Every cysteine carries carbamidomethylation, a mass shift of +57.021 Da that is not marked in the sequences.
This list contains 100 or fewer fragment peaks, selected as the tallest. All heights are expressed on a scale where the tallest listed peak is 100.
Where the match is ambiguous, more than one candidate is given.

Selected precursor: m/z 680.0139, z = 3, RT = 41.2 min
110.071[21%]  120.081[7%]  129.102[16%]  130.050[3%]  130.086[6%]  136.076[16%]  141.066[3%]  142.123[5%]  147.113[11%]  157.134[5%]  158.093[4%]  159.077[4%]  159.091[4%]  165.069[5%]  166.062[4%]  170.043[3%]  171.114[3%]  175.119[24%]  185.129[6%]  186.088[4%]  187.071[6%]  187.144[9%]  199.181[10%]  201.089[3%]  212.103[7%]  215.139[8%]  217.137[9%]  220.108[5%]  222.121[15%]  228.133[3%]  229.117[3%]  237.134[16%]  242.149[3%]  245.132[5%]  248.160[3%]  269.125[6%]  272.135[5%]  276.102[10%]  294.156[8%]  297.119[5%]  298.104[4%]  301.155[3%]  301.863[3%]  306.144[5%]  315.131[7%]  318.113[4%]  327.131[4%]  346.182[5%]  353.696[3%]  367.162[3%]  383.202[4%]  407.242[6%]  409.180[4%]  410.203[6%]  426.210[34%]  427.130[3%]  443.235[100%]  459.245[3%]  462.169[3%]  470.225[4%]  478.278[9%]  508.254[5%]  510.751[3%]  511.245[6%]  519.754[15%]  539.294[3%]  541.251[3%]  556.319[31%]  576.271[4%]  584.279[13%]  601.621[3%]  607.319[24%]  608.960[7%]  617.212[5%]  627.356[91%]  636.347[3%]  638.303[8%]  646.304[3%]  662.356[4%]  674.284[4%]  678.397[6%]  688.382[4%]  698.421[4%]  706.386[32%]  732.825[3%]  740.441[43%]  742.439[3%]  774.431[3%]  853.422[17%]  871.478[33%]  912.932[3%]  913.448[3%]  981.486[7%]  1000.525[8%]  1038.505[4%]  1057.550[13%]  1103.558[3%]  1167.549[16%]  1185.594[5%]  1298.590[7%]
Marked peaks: y1 +R = 175.119, y3 +GN = 346.182, y4 +P = 443.235, y4(2+) = 222.121, y5 +L = 556.319, y6 +A = 627.356, y7 +I = 740.441, y8 +M = 871.478, y9 +E = 1000.525, y10 +G = 1057.550, y11 +Q = 1185.594, b2 +VH = 237.134, b3 +G = 294.156, b4 +L = 407.242, b5 +A = 478.278, b6 +E = 607.319, b7 +V = 706.386, b7(2+) = 353.696, b8 +M[Oxidation] = 853.422, b9 +Q = 981.486, b10 +G = 1038.505, b10(2+) = 519.754, b11 +E = 1167.549, b11(2+) = 584.279, b12 +M = 1298.590, y1-NH3 = 158.093, y2-NH3 = 272.135, y4-NH3 = 426.210, y5-NH3 = 539.294, b7-H2O = 688.382, b10-H2O(2+) = 510.751, b10-NH3(2+) = 511.245, a7 = 678.397, internal-LA-CO = 157.134, internal-GE-CO = 159.077, internal-GL = 171.114, internal-LA = 185.129, internal-QG = 186.088, internal-GE = 187.071, internal-AE = 201.089, internal-MI-CO = 217.137, internal-EV = 229.117, internal-GLA = 242.149, internal-MI = 245.132, internal-PGN = 269.125, internal-M[Oxidation]Q = 276.102, internal-QGE-H2O = 297.119, internal-QGE = 315.131, internal-GEM = 318.113, internal-M[Oxidation]QGE = 462.169, imm H = 110.071
Interpretation: VHGLAEVM[Oxidation]QGEMIALPGNR
Certainty: 0.99
Modifications: oxidation on M8
Molecular formula: C86H144N26O27S2
Mass error: +3.1 ppm
Matched intensity: 75%
Backbone bonds with an ion: 16 of 18
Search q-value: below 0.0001
Order not fixed by the main ion series: V1-H2, G17-N18

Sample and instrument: The proteins were cleaved with trypsin. Fragmentation was carried out by HCD, with Q Exactive as the instrument.